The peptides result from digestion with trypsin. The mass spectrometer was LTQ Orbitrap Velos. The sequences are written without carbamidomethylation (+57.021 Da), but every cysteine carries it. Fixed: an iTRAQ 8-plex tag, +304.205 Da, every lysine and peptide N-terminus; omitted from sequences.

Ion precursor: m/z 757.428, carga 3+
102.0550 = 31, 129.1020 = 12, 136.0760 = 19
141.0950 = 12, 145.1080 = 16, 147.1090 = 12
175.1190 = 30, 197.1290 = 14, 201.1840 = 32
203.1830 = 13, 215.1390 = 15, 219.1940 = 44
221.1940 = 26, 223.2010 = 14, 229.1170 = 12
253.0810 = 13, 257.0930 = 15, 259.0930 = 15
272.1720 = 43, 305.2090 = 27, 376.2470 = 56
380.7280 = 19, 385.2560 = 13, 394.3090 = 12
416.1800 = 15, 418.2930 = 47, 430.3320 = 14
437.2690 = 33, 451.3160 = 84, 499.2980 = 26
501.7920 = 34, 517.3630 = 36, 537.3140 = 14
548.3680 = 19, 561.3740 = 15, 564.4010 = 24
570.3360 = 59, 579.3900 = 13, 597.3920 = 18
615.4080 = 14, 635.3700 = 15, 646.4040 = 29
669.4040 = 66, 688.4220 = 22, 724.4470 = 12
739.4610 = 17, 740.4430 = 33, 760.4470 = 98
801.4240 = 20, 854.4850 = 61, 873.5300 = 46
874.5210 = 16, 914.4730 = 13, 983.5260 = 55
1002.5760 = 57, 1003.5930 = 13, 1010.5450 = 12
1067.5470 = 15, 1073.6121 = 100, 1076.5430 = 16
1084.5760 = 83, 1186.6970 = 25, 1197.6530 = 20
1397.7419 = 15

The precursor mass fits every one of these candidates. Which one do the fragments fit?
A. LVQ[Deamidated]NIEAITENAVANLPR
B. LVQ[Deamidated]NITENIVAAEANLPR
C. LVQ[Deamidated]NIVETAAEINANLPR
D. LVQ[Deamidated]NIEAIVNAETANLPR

Which one? A, LVQ[Deamidated]NIEAITENAVANLPR.

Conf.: very likely, 95%
Fragment matches:
1073.6121: b(7)
760.4470: b(4)
1084.5760: y(10)
669.4040: y(6)
854.4850: y(8)
570.3360: y(5)
1002.5760: b(6)
983.5260: y(9)
418.2930: b(1)
873.5300: b(5)
272.1720: y(2)
517.3630: b(2)
740.4430: y(7)
102.0550: imm. E
175.1190: y(1)
646.4040: b(3)
499.2980: y(4)
1186.6970: b(8)
1197.6530: y(11)
1067.5470: y(10)-NH3
1397.7419: y(13)
416.1800: TENA internal
215.1390: IT internal
197.1290: IT-H2O internal
385.2560: y(3)
229.1170: VQ[Deamidated] internal